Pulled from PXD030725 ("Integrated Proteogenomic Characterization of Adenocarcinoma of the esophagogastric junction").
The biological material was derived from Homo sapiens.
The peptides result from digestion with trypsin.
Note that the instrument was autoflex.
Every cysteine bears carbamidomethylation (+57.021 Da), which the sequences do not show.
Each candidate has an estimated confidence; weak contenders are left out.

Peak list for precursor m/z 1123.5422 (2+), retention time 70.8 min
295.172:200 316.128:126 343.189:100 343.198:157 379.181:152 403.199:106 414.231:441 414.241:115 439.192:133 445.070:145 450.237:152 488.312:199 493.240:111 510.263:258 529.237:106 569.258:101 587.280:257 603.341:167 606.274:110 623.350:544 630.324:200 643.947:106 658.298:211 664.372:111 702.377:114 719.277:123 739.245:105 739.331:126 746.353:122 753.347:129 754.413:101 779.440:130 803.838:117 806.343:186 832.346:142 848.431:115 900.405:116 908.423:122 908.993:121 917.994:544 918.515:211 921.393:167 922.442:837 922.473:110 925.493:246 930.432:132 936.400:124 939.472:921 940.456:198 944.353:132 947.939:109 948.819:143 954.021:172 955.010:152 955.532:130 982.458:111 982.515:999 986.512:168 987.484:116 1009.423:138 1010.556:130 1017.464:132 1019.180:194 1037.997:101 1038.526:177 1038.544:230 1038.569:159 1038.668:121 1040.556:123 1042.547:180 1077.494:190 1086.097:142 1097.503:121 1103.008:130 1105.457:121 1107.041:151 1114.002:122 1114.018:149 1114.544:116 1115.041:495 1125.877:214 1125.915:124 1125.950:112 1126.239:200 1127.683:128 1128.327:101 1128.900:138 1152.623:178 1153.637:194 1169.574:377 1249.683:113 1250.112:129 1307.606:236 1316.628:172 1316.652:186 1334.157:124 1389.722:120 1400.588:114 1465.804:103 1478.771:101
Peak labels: y4 = 510.26, y5 +L = 623.35, y7 +GV = 779.44, y8 +C = 939.47, y9 +V = 1038.54, y10 +M = 1169.57, y11 +F = 1316.65, y17^2+ = 922.44, b3 +[-17.0265]-QYK = 403.20, b5 +PS = 587.28, b9 = 930.43, b10 +F = 1077.49, b12 +MV = 1307.61, y4-NH3 = 493.24, precursor-H2O^2+ = 1114.54, precursor-NH3^2+ = 1115.04
Shortlist:
1. [-17.0265]-QYKPSASNAFMVCGVLYATR [0.90]
Mods: cyclisation to pyroglutamate on the N-terminus | Chemical formula: C100H152N26O29S2 | Explained intensity: 28% | Bond coverage: 9 of 19 | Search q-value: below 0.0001 | Source protein: Olfactomedin-4 (OLFM4, Q6UX06) | Residues: 425-444